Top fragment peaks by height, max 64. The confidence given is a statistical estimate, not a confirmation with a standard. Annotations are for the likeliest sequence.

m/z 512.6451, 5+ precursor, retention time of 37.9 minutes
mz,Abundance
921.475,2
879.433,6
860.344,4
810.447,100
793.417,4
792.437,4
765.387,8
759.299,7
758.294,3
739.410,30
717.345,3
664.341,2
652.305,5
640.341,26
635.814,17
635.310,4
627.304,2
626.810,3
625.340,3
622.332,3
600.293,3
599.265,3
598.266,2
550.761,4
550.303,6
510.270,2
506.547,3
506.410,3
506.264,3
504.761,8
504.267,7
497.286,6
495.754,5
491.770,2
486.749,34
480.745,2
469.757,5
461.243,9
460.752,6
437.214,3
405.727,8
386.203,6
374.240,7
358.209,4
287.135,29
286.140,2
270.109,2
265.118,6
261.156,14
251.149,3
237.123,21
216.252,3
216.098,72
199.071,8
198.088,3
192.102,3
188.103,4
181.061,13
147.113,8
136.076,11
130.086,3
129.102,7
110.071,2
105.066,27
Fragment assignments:
m/z 251.149: b(2) +IH
m/z 635.310: b(6)
m/z 506.264: b(10)²⁺
m/z 386.203: y(3)-NH3
m/z 110.071: imm(H)
Proposed peptide: IHPEASHPAAIQQDSC[Carbamidomethyl]EEREVR [45%]
Measured neutral mass: 2558.189 Da
Likely interfering peptide: EGVHAGTINK (2+, m/z 513.27): y(1) 147.113, y(2) 261.156, b(3) 286.140, y(3) 374.240, b(7) 652.305, b(8) 765.387, b(9) 879.433

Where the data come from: Organism(s): Mus musculus. The proteins underwent trypsin digestion. Instrument = Q Exactive HF-X; fragmentation = HCD.